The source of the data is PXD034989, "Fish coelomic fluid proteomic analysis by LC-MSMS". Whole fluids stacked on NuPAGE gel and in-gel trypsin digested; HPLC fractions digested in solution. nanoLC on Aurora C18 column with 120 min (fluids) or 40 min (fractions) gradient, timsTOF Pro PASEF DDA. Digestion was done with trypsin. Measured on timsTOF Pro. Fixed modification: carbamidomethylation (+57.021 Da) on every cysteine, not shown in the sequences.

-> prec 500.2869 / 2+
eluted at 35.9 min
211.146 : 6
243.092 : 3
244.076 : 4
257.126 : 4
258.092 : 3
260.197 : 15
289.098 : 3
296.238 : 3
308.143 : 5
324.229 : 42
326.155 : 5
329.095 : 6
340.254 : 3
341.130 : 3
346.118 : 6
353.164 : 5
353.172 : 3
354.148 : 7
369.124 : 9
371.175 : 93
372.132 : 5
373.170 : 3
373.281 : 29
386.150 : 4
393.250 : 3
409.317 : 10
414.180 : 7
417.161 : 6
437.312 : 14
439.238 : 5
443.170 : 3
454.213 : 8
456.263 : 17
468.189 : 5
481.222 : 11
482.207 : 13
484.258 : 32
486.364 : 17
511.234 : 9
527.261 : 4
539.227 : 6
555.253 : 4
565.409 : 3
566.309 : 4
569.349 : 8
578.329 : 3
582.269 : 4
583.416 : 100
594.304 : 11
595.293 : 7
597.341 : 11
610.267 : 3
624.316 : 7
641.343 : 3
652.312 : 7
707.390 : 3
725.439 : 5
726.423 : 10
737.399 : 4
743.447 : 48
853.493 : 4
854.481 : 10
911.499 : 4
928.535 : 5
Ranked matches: {"AGQCPLLLK": "99%"}
Matched intensity: 65% | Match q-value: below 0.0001 | Order not shown by the fragments: G2-Q3, L8-K9
Peaks accounted for: 260.20 y2 | 373.28 y3 | 486.36 y4 | 583.42 y5 | 743.45 y6 | 928.54 y8 | 257.13 b3 | 417.16 b4 | 726.42 y6-NH3 | 854.48 y7-NH3 | 911.50 y8-NH3 | 456.26 y8-NH3++ | 610.27 b6-NH3 | 324.23 internal PLL | 346.12 internal GQC | 371.18 internal CPL | 386.15 internal QCP | 437.31 internal PLLL | 443.17 internal GQCP | 484.26 internal CPLL